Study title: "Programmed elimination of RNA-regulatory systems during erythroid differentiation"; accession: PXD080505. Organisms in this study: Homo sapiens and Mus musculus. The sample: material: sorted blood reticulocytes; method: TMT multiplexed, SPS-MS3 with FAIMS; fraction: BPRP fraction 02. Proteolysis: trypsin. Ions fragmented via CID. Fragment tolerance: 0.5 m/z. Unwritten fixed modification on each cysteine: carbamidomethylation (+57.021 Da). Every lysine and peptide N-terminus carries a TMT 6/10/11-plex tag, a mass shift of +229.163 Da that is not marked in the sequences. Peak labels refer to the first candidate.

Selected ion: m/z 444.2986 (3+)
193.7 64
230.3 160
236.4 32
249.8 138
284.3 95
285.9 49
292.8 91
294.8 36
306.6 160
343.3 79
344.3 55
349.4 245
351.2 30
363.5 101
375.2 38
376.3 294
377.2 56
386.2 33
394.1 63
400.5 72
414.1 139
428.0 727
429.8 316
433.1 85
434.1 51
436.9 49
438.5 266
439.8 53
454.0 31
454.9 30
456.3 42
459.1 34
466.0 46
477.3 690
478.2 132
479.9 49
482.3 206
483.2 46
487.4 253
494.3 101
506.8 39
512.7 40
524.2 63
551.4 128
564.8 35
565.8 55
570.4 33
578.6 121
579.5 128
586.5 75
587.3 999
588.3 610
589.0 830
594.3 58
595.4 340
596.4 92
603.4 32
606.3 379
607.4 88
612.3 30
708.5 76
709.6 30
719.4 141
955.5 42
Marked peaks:
m/z 376.3: y1
m/z 477.3: y2
m/z 606.3: y3
m/z 719.4: y4
m/z 386.2: b1
m/z 612.3: b3
m/z 306.6: b3++
m/z 363.5: b4++
m/z 428.0: b5++
m/z 955.5: b6
m/z 482.3: b2-NH3
m/z 594.3: b3-H2O
m/z 595.4: b3-NH3
m/z 438.5: precursor-H2O+++
m/z 377.2: y1 M+1
m/z 483.2: b2-NH3 M+1
m/z 596.4: b3-NH3 M+1
m/z 607.4: y3 M+1
Putative IDs:
* RIIIETK (fairly high, 95%)
Modified residues: only the fixed ones; Elemental formula: C55[13C]8H113N13[15N]2O15; Mass error: -0.7 ppm; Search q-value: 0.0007; Neutral mass: 1329.874 Da; Residues the ladder does not order: none